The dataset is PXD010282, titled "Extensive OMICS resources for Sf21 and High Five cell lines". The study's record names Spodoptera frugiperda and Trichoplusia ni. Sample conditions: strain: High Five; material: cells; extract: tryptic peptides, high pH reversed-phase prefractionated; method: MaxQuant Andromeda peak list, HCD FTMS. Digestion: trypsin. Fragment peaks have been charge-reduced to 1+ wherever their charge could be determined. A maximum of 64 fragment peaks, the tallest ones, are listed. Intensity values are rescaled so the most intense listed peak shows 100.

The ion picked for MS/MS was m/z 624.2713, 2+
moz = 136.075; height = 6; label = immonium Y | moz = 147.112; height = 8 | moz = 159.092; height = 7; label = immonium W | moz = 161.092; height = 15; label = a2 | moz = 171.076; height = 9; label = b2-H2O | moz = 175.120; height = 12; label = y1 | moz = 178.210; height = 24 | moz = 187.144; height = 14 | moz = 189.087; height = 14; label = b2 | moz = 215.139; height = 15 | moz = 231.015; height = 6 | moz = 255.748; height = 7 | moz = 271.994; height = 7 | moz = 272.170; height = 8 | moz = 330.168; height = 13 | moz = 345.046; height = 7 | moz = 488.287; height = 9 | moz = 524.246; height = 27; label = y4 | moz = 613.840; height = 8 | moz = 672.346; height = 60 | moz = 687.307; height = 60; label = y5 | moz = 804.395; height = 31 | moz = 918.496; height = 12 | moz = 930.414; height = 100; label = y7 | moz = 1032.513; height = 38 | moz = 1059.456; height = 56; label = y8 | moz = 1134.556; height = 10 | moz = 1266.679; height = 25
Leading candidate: TSEGWYYGER (99%)
Elemental formula: C56H74N14O19; Precursor error: +2.1 ppm; Share of listed intensity explained: 50%; Bond coverage: 5 of 9; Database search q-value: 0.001; Measured neutral mass: 1246.528 Da; Residues the ladder does not order: T1-S2, G4-W5, Y7-E9